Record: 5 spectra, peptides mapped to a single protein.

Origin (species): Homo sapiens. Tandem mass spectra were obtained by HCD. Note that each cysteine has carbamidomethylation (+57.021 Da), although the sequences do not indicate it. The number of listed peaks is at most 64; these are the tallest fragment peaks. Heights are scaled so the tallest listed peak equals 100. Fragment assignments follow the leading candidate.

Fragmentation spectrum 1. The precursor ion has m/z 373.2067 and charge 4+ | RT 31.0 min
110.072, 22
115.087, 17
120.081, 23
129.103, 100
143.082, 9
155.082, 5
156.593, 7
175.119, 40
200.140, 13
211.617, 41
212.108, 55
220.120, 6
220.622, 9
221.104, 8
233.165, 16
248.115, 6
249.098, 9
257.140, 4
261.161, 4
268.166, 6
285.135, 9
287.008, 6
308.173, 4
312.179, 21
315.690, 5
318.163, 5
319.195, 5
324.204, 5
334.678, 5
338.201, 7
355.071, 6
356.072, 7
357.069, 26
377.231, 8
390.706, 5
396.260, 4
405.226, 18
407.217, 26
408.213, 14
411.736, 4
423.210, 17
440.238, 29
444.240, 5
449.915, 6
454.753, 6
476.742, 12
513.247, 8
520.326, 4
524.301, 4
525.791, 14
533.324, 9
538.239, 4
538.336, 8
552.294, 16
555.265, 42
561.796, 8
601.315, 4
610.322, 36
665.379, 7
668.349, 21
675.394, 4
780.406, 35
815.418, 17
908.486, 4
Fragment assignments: 110.072 -> immonium H, 115.087 -> a2, 120.081 -> immonium F, 143.082 -> b2, 155.082 -> internal-PG, 156.593 -> y2^2, 175.119 -> y1, 200.140 -> internal-AK, 212.108 -> y3-NH3^2, 220.622 -> y3^2, 257.140 -> internal-HF-CO, 261.161 -> b6-NH3^2, 268.166 -> internal-PGL, 285.135 -> internal-HF, 308.173 -> internal-GLH, 312.179 -> y2, 318.163 -> y7^3, 334.678 -> y5^2, 338.201 -> b7^2, 396.260 -> internal-KPGL, 405.226 -> internal-PGLH, 407.217 -> y10^3, 408.213 -> y6^2, 411.736 -> b8^2, 423.210 -> y3-NH3, 440.238 -> y3, 449.915 -> y11^3, 476.742 -> y7^2, 513.247 -> internal-HFID, 520.326 -> b6-H2O, 525.791 -> b10^2, 538.239 -> y4-NH3, 538.336 -> b6, 552.294 -> internal-PGLHF, 555.265 -> y4, 561.796 -> y9^2, 601.315 -> y10-H2O^2, 610.322 -> y10^2, 665.379 -> internal-PGLHFI, 668.349 -> y5, 675.394 -> b7, 815.418 -> y6
Peptide candidates:
1. AAKPGLHFIDQHR (confident, 99%)

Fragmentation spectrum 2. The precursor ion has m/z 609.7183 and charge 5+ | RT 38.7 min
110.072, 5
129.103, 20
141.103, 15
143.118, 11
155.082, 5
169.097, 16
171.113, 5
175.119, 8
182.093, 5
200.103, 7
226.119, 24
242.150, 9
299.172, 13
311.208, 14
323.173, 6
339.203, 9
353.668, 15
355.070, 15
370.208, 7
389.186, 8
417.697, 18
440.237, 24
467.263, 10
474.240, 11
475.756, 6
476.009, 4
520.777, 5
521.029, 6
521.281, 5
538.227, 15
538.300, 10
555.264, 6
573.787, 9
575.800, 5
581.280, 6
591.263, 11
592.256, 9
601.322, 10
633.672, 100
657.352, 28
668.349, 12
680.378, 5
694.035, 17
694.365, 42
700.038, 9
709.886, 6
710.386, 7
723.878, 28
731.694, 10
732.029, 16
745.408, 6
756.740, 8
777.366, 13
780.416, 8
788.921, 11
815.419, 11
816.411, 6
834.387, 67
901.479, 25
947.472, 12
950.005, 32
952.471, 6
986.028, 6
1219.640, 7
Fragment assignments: 110.072 -> immonium H, 141.103 -> internal-AP-CO, 143.118 -> internal-GI-CO, 155.082 -> internal-PG, 169.097 -> internal-AP, 171.113 -> internal-GI, 175.119 -> y1, 200.103 -> internal-QA, 226.119 -> internal-PQ, 242.150 -> internal-IQ, 299.172 -> internal-GIQ, 323.173 -> internal-PPQ, 339.203 -> internal-PAGI, 353.668 -> b8^2, 370.208 -> internal-AGIQ, 389.186 -> b9^2, 417.697 -> b10^2, 440.237 -> y3, 467.263 -> internal-PAGIQ, 474.240 -> b11^2, 538.300 -> internal-PAGIQA, 555.264 -> y4, 573.787 -> b13^2, 591.263 -> b7-H2O, 601.322 -> y16^3, 633.672 -> y17^3, 657.352 -> y18^3, 668.349 -> y5, 700.038 -> y19^3, 709.886 -> y12^2, 710.386 -> y12^2 iso1, 745.408 -> y13^2, 756.740 -> y21^3, 777.366 -> b9, 780.416 -> y22^3, 788.921 -> y14^2, 815.419 -> y6, 834.387 -> b10, 901.479 -> y16^2, 947.472 -> b11, 950.005 -> y17^2, 952.471 -> y7, 1219.640 -> y10
Peptide candidates:
1. HQGSGAAPAGIQAPPQSAAKPGLHFIDQHR (confident, 99%)

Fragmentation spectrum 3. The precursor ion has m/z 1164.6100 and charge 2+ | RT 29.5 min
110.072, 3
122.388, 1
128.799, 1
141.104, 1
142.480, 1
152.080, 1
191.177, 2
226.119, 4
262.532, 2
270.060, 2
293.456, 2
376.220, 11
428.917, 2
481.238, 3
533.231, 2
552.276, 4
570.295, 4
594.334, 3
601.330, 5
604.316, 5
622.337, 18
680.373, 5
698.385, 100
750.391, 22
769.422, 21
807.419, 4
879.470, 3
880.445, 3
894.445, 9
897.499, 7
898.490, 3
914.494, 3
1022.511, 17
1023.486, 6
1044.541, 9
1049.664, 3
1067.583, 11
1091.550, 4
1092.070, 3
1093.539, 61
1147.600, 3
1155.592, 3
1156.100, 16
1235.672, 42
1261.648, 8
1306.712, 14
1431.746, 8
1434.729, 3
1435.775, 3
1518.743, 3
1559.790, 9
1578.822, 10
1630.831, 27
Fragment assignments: 110.072 -> immonium H, 226.119 -> internal-PQ, 376.220 -> y4, 481.238 -> internal-PPQSA, 552.276 -> internal-PPQSAA, 594.334 -> a6, 601.330 -> y6, 604.316 -> b6-H2O, 622.337 -> b6, 680.373 -> y7-H2O, 698.385 -> y7, 750.391 -> b7, 769.422 -> y8, 807.419 -> b8, 879.470 -> y9-H2O, 880.445 -> y9-NH3, 894.445 -> b9, 1022.511 -> b11, 1067.583 -> y11, 1091.550 -> b24^2, 1093.539 -> b12, 1155.592 -> prec-H2O^2, 1156.100 -> prec-NH3^2, 1235.672 -> y13, 1261.648 -> b14, 1306.712 -> y14, 1431.746 -> b16, 1559.790 -> b17, 1578.822 -> y18, 1630.831 -> b18
Peptide candidates:
1. LQAATHQGSGAAPAGIQAPPQSAAK (confident, 99%)

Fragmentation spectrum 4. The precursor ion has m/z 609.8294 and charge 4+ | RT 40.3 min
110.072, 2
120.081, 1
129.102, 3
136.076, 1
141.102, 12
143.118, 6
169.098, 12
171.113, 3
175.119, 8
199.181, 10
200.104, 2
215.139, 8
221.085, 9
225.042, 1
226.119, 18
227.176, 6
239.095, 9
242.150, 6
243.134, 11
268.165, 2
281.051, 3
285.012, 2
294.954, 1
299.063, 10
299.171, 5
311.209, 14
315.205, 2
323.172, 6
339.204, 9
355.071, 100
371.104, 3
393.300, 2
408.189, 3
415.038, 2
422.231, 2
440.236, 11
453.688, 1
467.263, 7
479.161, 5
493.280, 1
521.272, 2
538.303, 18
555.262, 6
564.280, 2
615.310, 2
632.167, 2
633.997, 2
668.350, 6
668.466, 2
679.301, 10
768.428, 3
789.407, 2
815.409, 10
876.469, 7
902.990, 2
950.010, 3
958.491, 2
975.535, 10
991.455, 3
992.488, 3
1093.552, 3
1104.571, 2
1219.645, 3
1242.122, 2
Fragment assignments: 110.072 -> immonium H, 120.081 -> immonium F, 141.102 -> a2, 169.098 -> b2, 175.119 -> y1, 226.119 -> b3, 242.150 -> internal-AGI, 268.165 -> internal-PGL, 299.171 -> internal-GIQ, 311.209 -> a4, 323.172 -> internal-PPQ, 339.204 -> b4, 440.236 -> y3, 467.263 -> b5, 521.272 -> b6-NH3, 538.303 -> b6, 555.262 -> y4, 668.350 -> y5, 815.409 -> y6, 876.469 -> b18-NH3^2, 950.010 -> y17^2, 1104.571 -> y9-H2O, 1219.645 -> y10
Peptide candidates:
1. PAGIQAPPQSAAKPGLHFIDQHR (confident, 99%)

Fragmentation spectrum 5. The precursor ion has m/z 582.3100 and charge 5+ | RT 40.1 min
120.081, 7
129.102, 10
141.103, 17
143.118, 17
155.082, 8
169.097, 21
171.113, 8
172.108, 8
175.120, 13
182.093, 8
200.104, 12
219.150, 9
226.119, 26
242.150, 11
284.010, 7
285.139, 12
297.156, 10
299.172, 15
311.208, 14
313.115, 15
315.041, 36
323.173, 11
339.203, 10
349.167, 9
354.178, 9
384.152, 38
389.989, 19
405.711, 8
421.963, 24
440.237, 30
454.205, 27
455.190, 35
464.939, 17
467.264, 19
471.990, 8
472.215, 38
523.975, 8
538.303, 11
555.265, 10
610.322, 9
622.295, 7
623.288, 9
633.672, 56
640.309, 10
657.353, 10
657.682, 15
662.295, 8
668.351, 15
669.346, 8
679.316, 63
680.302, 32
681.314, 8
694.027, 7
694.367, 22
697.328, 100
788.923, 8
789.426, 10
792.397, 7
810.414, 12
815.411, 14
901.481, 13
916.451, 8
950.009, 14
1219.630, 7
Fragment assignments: 120.081 -> immonium F, 141.103 -> internal-AP-CO, 143.118 -> internal-GI-CO, 155.082 -> internal-PG, 169.097 -> internal-AP, 171.113 -> internal-GI, 172.108 -> internal-QA-CO, 175.120 -> y1, 200.104 -> internal-QA, 226.119 -> internal-PQ, 242.150 -> internal-IQ, 297.156 -> internal-QAP, 299.172 -> internal-GIQ, 313.115 -> b4-NH3, 323.173 -> internal-PPQ, 339.203 -> internal-PAGI, 384.152 -> b5-NH3, 440.237 -> y3, 454.205 -> b6-H2O, 455.190 -> b6-NH3, 467.264 -> internal-PAGIQ, 472.215 -> b6, 538.303 -> internal-PAGIQA, 555.265 -> y4, 610.322 -> y10^2, 622.295 -> b8-H2O, 623.288 -> b8-NH3, 633.672 -> y17^3, 640.309 -> b8, 657.353 -> y18^3, 657.682 -> y18^3 iso1, 668.351 -> y5, 679.316 -> b9-H2O, 680.302 -> b9-NH3, 697.328 -> b9, 788.923 -> y14^2, 789.426 -> y14^2 iso1, 792.397 -> b10-H2O, 810.414 -> b10, 815.411 -> y6, 901.481 -> y16^2, 950.009 -> y17^2, 1219.630 -> y10
Peptide candidates:
1. QGSGAAPAGIQAPPQSAAKPGLHFIDQHR (fairly confident, 90%)

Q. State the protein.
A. Apoptosis-associated speck-like protein containing a CARD (PYCARD, Q9ULZ3).

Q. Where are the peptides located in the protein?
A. LQAATHQGSGAAPAGIQAPPQSAAK (85-109), HQGSGAAPAGIQAPPQSAAKPGLHFIDQHR (90-119), QGSGAAPAGIQAPPQSAAKPGLHFIDQHR (91-119), PAGIQAPPQSAAKPGLHFIDQHR (97-119), AAKPGLHFIDQHR (107-119).

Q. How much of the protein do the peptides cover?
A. 18% coverage, from 35 of 195 residues.